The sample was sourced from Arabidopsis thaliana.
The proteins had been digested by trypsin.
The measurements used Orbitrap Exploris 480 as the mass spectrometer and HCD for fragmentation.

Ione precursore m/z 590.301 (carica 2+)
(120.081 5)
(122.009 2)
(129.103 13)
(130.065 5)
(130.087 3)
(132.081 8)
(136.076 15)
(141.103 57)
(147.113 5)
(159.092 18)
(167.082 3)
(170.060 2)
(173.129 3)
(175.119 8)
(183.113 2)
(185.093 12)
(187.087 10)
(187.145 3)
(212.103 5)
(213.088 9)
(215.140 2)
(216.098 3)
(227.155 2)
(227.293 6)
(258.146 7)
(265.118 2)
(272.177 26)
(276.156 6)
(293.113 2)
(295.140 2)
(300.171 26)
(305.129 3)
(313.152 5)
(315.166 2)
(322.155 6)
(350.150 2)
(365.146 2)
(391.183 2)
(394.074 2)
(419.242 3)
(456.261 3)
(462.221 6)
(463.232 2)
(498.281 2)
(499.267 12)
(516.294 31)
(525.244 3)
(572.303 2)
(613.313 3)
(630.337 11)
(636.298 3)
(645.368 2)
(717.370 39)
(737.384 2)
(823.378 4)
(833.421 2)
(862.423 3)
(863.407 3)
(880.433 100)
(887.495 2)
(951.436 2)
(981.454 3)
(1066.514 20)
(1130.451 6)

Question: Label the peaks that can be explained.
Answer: 120.08 (imm(F)), 136.08 (imm(Y)), 159.09 (imm(W)), 175.12 (y1), 212.10 (int NP), 272.18 (a2), 300.17 (b2), 322.16 (int WY-CO), 350.15 (int WY), 365.15 (int YSN), 419.24 (y3), 463.23 (b3), 498.28 (y4-H2O), 499.27 (y4-NH3), 516.29 (y4), 525.24 (y8-NH3 2+), 613.31 (y5-NH3), 630.34 (y5), 717.37 (y6), 862.42 (y7-H2O), 863.41 (y7-NH3), 880.43 (y7), 1066.51 (y8)

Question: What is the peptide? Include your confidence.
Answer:
#1 IWYSNPPFR (confidence 0.99)